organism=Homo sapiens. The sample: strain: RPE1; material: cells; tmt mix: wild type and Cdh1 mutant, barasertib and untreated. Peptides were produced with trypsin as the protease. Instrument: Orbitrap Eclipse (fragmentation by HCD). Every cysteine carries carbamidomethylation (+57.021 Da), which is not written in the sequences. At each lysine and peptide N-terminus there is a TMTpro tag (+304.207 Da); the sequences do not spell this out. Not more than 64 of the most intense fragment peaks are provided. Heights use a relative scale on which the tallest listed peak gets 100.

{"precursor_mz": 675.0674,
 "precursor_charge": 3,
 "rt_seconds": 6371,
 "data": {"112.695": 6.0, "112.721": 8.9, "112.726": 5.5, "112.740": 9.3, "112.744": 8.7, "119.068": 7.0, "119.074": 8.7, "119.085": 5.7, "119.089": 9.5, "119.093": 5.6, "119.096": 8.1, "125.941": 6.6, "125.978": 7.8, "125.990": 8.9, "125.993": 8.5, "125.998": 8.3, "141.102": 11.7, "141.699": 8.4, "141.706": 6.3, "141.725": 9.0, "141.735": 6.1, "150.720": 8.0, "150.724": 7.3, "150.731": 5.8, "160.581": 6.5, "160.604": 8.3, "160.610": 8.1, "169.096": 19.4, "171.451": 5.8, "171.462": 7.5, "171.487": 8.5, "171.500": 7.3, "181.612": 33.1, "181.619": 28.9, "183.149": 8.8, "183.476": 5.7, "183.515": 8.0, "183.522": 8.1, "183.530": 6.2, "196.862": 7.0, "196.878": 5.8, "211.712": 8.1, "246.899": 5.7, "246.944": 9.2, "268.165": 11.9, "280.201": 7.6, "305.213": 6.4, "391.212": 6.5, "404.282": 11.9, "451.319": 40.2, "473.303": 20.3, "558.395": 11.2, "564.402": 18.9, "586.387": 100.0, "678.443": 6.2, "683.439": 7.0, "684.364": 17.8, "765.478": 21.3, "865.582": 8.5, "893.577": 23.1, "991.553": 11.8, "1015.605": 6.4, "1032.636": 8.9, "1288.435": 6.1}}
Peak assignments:
y1 +K: 451.319
y2 +I: 564.402
y3 +N: 678.443
y4 +S: 765.478
y7 +PAV: 1032.636
b1 +V: 404.282
b3 +S[Phospho]L: 684.364
b6 +PPI: 991.553
y7-NH3: 1015.605
b2-H3PO4: 473.303
b3-H3PO4: 586.387
b4-H3PO4: 683.439
b6-H3PO4: 893.577
internal PAV: 268.165
intact tag: 305.213
Possible identities:
* VS[Phospho]LPPIPAVSNIK	0.99
Theoretical neutral mass: 2022.1776 Da
Cleavages seen: 7 of 12
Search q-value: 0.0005
Protein match: Ubiquitin-associated protein 1 (UBAP1, Q9NZ09)
Organism: Homo sapiens
Measured neutral mass: 2022.180 Da
Order not shown by the fragments: S2-L3, P4-I6, P7-V9